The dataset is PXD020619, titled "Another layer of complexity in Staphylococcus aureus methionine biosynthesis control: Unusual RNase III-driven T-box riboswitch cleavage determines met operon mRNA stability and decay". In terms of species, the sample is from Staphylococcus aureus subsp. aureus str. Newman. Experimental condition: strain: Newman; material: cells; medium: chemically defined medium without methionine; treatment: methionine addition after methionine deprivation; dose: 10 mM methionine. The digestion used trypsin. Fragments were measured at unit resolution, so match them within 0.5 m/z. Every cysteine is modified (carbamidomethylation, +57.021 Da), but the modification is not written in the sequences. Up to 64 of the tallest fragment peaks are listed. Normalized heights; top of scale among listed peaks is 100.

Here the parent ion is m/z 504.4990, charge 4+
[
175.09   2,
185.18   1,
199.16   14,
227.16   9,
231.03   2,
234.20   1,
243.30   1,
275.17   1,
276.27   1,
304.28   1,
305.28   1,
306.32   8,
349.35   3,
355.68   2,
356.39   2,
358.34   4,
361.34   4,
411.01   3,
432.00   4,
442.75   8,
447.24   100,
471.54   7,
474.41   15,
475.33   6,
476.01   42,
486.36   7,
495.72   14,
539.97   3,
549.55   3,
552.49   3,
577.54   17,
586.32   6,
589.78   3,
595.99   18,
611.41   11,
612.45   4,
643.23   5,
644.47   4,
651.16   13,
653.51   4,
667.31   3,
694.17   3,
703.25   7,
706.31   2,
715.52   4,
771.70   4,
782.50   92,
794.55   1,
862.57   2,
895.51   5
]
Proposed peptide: DDARKEFGEEQVHIWR (prob. 99%)
Modified residues: none; Calculated mass: 2013.9657 Da; Intensity explained: 26%; Bond coverage: 8 of 15; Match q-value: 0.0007; Protein match: 2,3-bisphosphoglycerate-dependent phosphoglycerate mutase (gpmA, A6QJQ5); Order taken from the database: A3-K5, G8-Q11, W15-R16
Interpreted peaks:
* 595.99 = y14^3
* 577.54 = y9^2
* 474.41 = y3
* 651.16 = y10^2
* 611.41 = y4
* 306.32 = y4^2
* 475.33 = y3 13C
* 586.32 = b5
* 361.34 = y2
* 358.34 = b6^2
* 432.00 = b7^2
* 612.45 = y4 13C
* 771.70 = b13^2
* 653.51 = b11^2
* 539.97 = y8-H2O^2
* 862.57 = b7